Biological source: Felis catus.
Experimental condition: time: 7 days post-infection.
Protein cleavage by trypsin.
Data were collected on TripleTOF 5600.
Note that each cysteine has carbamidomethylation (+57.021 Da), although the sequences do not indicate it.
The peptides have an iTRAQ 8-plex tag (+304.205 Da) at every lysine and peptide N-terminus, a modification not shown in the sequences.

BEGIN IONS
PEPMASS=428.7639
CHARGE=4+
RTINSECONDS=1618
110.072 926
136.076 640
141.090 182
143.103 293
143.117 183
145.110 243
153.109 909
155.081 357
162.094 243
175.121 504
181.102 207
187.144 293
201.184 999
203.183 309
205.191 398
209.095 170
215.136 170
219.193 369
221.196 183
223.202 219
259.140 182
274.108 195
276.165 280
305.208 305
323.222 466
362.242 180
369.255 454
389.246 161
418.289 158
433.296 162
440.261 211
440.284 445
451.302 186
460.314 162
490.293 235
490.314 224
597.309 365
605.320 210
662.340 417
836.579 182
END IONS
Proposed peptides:
- KVTLGDTLTR (very strong, 99%)
Molecular formula: C61[13C]14H134N20[15N]2O22
Theoretical neutral mass: 1711.0453 Da
Mass error: -11.0 ppm
Explained intensity: 24%
Backbone bonds with an ion: 8 of 9
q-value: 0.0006
Protein: SAP domain-containing protein (ACIN1, A0ABI7XFZ2)
Location: 968-977
Fragment assignments: y1 = 175.121, y2 = 276.165, y3 = 389.246, y4 = 490.293, y5 = 605.320, y6 = 662.340, b1^2+ = 369.255, b2 = 836.579, y2-NH3 = 259.140, b3-H2O^2+ = 460.314, whole tag = 305.208